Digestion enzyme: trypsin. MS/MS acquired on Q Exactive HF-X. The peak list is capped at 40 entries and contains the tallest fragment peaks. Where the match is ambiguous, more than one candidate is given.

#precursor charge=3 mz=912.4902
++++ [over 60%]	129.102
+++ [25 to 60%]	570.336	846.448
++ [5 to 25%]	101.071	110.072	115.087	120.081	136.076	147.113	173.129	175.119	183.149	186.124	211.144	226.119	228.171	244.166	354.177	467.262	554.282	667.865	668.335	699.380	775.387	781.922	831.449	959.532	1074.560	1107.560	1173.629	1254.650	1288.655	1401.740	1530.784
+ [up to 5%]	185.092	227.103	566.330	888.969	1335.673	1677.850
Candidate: VKPQQLVQHFEIDVDIFEPQGIR, probability 99%
Modified residues: none; Formula: C125H195N33O36; Intensity explained: 57%; Cleavages seen: 12 of 22; Observed mass: 2734.449 Da
Peak assignments:
m/z 570.336: y5
m/z 846.448: y7
m/z 1074.560: y9
m/z 120.081: imm F
m/z 226.119: internal PQ
m/z 110.072: imm H
m/z 959.532: y8
m/z 1254.650: y21²⁺
m/z 1288.655: y11
m/z 1173.629: y10
m/z 699.380: y6
m/z 228.171: b2
m/z 354.177: internal PQQ
m/z 175.119: y1
m/z 1530.784: y13
m/z 1401.740: y12
m/z 667.865: b11²⁺
m/z 467.262: internal PQQL
m/z 101.071: imm Q
m/z 831.449: b14²⁺
m/z 781.922: b13²⁺
m/z 211.144: b2-NH3
m/z 888.969: b15²⁺
m/z 227.103: internal EP
m/z 566.330: internal PQQLV
m/z 1677.850: y14